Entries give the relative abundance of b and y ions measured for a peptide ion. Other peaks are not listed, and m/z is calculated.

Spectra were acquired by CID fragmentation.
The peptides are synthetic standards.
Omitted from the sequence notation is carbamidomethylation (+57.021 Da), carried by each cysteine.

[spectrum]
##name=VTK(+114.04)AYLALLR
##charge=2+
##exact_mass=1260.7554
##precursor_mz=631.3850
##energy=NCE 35
      Peak        m/z          I assignment
===========================================
         1     201.12       0.05         b2
         2     288.20       0.13         y2
         3     293.21       0.01     y5(2+)
         4     339.18       0.03     b5(2+)
         5     374.74       0.06     y6(2+)
         6     401.29       0.18         y3
         7     410.26       0.02     y7(2+)
         8     431.25       0.02     b7(2+)
         9     443.26       0.21         b3
        10     472.32       0.36         y4
        11     514.30       0.21         b4
        12     531.33       1.00     y8(2+)
        13     544.33       0.04     b9(2+)
        14     581.85       0.37     y9(2+)
        15     585.41       0.28         y5
        16     677.36       0.10         b5
        17     748.47       0.44         y6
        18     790.45       0.22         b6
        19     819.51       0.53         y7
        20     861.48       0.09         b7
        21     974.57       0.09         b8
        22    1061.65       0.08         y8
        23    1087.65       0.13         b9

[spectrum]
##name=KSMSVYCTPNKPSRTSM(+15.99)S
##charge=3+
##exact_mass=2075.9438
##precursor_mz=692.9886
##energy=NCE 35
      Peak        m/z          I assignment
===========================================
         1     340.12       0.03         y3
         2     391.18       0.02     y7(2+)
         3     441.16       0.01         y4
         4     455.23       0.01     y8(2+)
         5     512.25       0.01     y9(2+)
         6     533.28       0.04         b5
         7     560.77       0.06    y10(2+)
         8     597.27       0.01         y5
         9     611.30       0.05    y11(2+)
        10     648.81       0.02    b11(2+)
        11     684.30       0.04         y6
        12     696.34       0.01         b6
        13     740.85       0.05    b13(2+)
        14     772.85       0.19    y13(2+)
        15     781.35       0.28         y7
        16     822.38       0.09    y14(2+)
        17     856.37       0.04         b7
        18     865.90       0.23    y15(2+)
        19     869.42       0.01    b15(2+)
        20     909.45       0.03         y8
        21     912.94       0.01    b16(2+)
        22     931.42       0.32    y16(2+)
        23     957.42       0.07         b8
        24     974.93       1.00    y17(2+)
        25    1120.54       0.04        y10
        26    1168.51       0.03        b10

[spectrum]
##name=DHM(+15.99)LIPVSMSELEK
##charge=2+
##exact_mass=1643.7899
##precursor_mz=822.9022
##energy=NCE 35
      Peak        m/z          I assignment
===========================================
         1     253.09       0.03         b2
         2     389.24       0.02         y3
         3     400.13       0.06         b3
         4     513.21       0.19         b4
         5     605.31       0.03         y5
         6     626.30       0.47         b5
         7     628.79       0.03    b11(2+)
         8     696.86       0.01    y12(2+)
         9     736.35       0.02         y6
        10     765.39       0.16    y13(2+)
        11    1019.51       1.00         y9
        12    1132.59       0.11        y10
        13    1245.68       0.09        y11
        14    1392.71       0.07        y12
        15    1498.69       0.01        b13

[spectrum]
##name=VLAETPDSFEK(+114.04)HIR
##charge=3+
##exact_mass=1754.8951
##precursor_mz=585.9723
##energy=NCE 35
      Peak        m/z          I assignment
===========================================
         1     213.16       0.05         b2
         2     284.20       0.01         b3
         3     515.78       0.02     y7(2+)
         4     573.29       0.02     y8(2+)
         5     621.81       0.04     y9(2+)
         6     672.34       0.05    y10(2+)
         7     736.86       0.06    y11(2+)
         8     772.38       1.00    y12(2+)
         9     828.92       0.04    y13(2+)

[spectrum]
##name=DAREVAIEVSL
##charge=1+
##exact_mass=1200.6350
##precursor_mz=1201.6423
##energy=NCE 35
      Peak        m/z          I assignment
===========================================
         1     472.22       0.01         b4
         2     571.28       0.01         b5
         3     642.32       0.02         b6
         4     755.40       0.03         b7
         5     884.45       0.21         b8
         6     983.52       0.05         b9
         7    1015.58       0.04         y9
         8    1070.55       0.06        b10
         9    1086.62       1.00        y10

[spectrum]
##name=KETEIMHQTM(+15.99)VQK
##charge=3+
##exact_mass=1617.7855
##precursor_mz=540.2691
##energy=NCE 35
      Peak        m/z          I assignment
===========================================
         1     258.14       0.05         b2
         2     275.17       0.03         y2
         3     359.19       0.03         b3
         4     366.68       0.06     b6(2+)
         5     374.24       0.03         y3
         6     375.69       0.02     y6(2+)
         7     435.21       0.16     b7(2+)
         8     444.22       0.21     y7(2+)
         9     488.24       0.10         b4
        10     499.24       0.19     b8(2+)
        11     509.74       0.21     y8(2+)
        12     521.28       0.21         y4
        13     549.77       0.02     b9(2+)
        14     566.29       0.13     y9(2+)
        15     601.32       0.05         b5
        16     622.32       0.21         y5
        17     623.28       0.16    b10(2+)
        18     630.81       0.06    y10(2+)
        19     672.82       0.16    b11(2+)
        20     681.33       0.58    y11(2+)
        21     732.36       0.13         b6
        22     736.85       0.53    b12(2+)
        23     745.85       1.00    y12(2+)
        24     750.38       0.21         y6
        25     869.42       0.08         b7
        26     887.44       0.05         y7

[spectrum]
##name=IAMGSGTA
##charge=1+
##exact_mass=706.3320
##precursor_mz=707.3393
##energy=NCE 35
      Peak        m/z          I assignment
===========================================
         1     335.16       0.02         y4
         2     373.19       0.05         b4
         3     392.18       0.17         y5
         4     460.22       0.13         b5
         5     517.24       0.16         b6
         6     523.22       1.00         y6
         7     594.26       0.05         y7
         8     618.29       0.43         b7

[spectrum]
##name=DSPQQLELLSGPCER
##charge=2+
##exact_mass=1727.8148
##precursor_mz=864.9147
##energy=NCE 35
      Peak        m/z          I assignment
===========================================
         1     556.24       0.03         b5
         2     561.24       0.28         y4
         3     618.27       0.91         y5
         4     651.33       0.05    y11(2+)
         5     669.32       0.10         b6
         6     705.30       1.00         y6
         7     763.89       0.93    y13(2+)
         8     798.36       0.14         b7
         9     807.40       0.06    y14(2+)
        10     818.38       0.33         y7
        11     911.45       0.21         b8
        12     931.47       0.25         y8
        13    1024.53       0.65         b9
        14    1060.51       0.22         y9
        15    1111.56       0.53        b10
        16    1168.58       0.08        b11
        17    1173.59       0.11        y10
        18    1301.65       0.05        y11
        19    1554.71       0.02        b14

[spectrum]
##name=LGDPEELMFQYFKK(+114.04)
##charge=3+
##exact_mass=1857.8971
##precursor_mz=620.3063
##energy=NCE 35
      Peak        m/z          I assignment
===========================================
         1     261.16       0.14         y1
         2     268.66       0.01     y3(2+)
         3     286.14       0.25         b3
         4     350.19       0.09     y4(2+)
         5     383.19       0.01         b4
         6     389.25       0.14         y2
         7     414.22       0.06     y5(2+)
         8     487.76       0.38     y6(2+)
         9     512.24       0.10         b5
        10     536.32       0.57         y3
        11     553.28       0.19     y7(2+)
        12     609.82       0.09     y8(2+)
        13     641.28       0.22         b6
        14     674.34       0.09     y9(2+)
        15     699.38       0.84         y4
        16     738.86       0.03    y10(2+)
        17     754.36       0.45         b7
        18     787.39       0.81    y11(2+)
        19     799.88       0.02    b13(2+)
        20     827.44       0.25         y5
        21     844.90       1.00    y12(2+)
        22     873.41       0.81    y13(2+)
        23     885.40       0.66         b8
        24     974.51       0.15         y6
        25    1032.47       0.11         b9
        26    1105.55       0.02         y7
        27    1160.53       0.15        b10
        28    1323.59       0.03        b11
        29    1470.66       0.02        b12

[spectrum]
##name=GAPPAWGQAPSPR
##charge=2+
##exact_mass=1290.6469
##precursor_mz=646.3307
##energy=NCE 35
      Peak        m/z          I assignment
===========================================
         1     456.26       0.02         y4
         2     527.29       0.01         y5
         3     580.29       0.03         b6
         4     582.30       1.00    y11(2+)
         5     637.31       0.02         b7
         6     712.37       0.03         y7
         7     836.40       0.02         b9
         8     898.45       0.02         y8
         9    1066.54       0.03        y10

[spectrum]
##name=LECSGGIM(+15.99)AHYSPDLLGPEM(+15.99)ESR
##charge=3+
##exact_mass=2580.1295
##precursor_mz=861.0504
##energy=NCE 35
      Peak        m/z          I assignment
===========================================
         1     382.67       0.04     y6(2+)
         2     391.19       0.02         y3
         3     403.16       0.06         b3
         4     411.18       0.07     y7(2+)
         5     467.72       0.04     y8(2+)
         6     490.20       0.02         b4
         7     524.26       0.03     y9(2+)
         8     536.73       0.01    b10(2+)
         9     538.23       0.04         y4
        10     547.22       0.02         b5
        11     604.24       0.02         b6
        12     618.26       0.02    b11(2+)
        13     630.30       0.18    y11(2+)
        14     661.78       0.04    b12(2+)
        15     667.27       0.02         y5
        16     673.82       0.05    y12(2+)
        17     710.31       0.02    b13(2+)
        18     717.32       0.04         b7
        19     755.35       0.07    y13(2+)
        20     764.32       0.38         y6
        21     767.82       0.11    b14(2+)
        22     821.35       1.00         y7
        23     823.88       0.26    y14(2+)
        24     824.36       0.42    b15(2+)
        25     880.90       0.26    b16(2+)
        26     909.41       0.20    b17(2+)
        27     932.91       0.06    y16(2+)
        28     934.43       0.21         y8
        29     935.40       0.12         b9
        30     989.46       0.06    y17(2+)
        31    1017.97       0.15    y18(2+)
        32    1022.46       0.03    b19(2+)
        33    1046.48       0.27    y19(2+)
        34    1047.51       0.27         y9
        35    1072.46       0.03        b10
        36    1089.99       0.36    y20(2+)
        37    1095.98       0.01    b20(2+)
        38    1160.50       0.04    b21(2+)
        39    1162.54       0.09        y10
        40    1170.01       0.64    y21(2+)
        41    1204.02       0.02    b22(2+)
        42    1235.52       0.05        b11
        43    1259.59       0.08        y11
        44    1322.55       0.05        b12
        45    1346.63       0.03        y12
        46    1509.69       0.01        y13

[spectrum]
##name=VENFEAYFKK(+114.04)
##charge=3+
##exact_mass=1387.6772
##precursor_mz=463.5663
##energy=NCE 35
      Peak        m/z          I assignment
===========================================
         1     229.12       0.21         b2
         2     261.16       0.02         y1
         3     268.66       0.12     y3(2+)
         4     343.16       0.07         b3
         5     350.19       0.58     y4(2+)
         6     385.71       0.23     y5(2+)
         7     389.25       0.28         y2
         8     450.23       0.02     y6(2+)
         9     490.23       0.12         b4
        10     523.77       0.14     y7(2+)
        11     536.32       0.87         y3
        12     564.77       0.01     b9(2+)
        13     580.79       1.00     y8(2+)
        14     619.27       0.27         b5
        15     645.31       0.29     y9(2+)
        16     690.31       0.47         b6
        17     699.38       0.34         y4
        18     770.42       0.19         y5
        19     853.37       0.07         b7
        20     899.46       0.05         y6

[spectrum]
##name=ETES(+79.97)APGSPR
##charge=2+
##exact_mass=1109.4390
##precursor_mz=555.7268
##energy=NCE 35
      Peak        m/z          I assignment
===========================================
         1     175.12       0.06         y1
         2     231.10       0.20         b2
         3     257.14       0.02     y5(2+)
         4     272.17       0.77         y2
         5     359.20       0.01         y3
         6     360.14       0.23         b3
         7     376.16       0.04     y7(2+)
         8     416.23       0.01         y4
         9     440.68       0.16     y8(2+)
        10     491.21       0.11     y9(2+)
        11     513.28       0.08         y5
        12     527.14       0.12         b4
        13     584.32       0.04         y6
        14     598.18       0.07         b5
        15     695.23       0.02         b6
        16     751.31       1.00         y7
        17     752.25       0.33         b7
        18     839.28       0.07         b8
        19     880.36       0.43         y8
        20     936.33       0.01         b9

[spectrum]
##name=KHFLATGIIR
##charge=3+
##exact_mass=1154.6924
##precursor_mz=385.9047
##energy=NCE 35
      Peak        m/z          I assignment
===========================================
         1     175.12       0.06         y1
         2     201.15       0.04     y3(2+)
         3     229.66       0.06     y4(2+)
         4     263.66       0.11     b4(2+)
         5     266.16       0.06         b2
         6     280.18       0.56     y5(2+)
         7     288.20       0.50         y2
         8     299.18       0.35     b5(2+)
         9     315.70       0.06     y6(2+)
        10     349.70       0.30     b6(2+)
        11     372.24       0.02     y7(2+)
        12     378.21       0.09     b7(2+)
        13     401.29       0.31         y3
        14     413.23       0.15         b3
        15     434.76       0.15     b8(2+)
        16     445.78       0.06     y8(2+)
        17     458.31       1.00         y4
        18     491.30       0.02     b9(2+)
        19     514.31       0.07     y9(2+)
        20     526.31       0.17         b4
        21     559.36       0.56         y5
        22     597.35       0.31         b5
        23     630.39       0.19         y6
        24     698.40       0.06         b6
        25     755.42       0.04         b7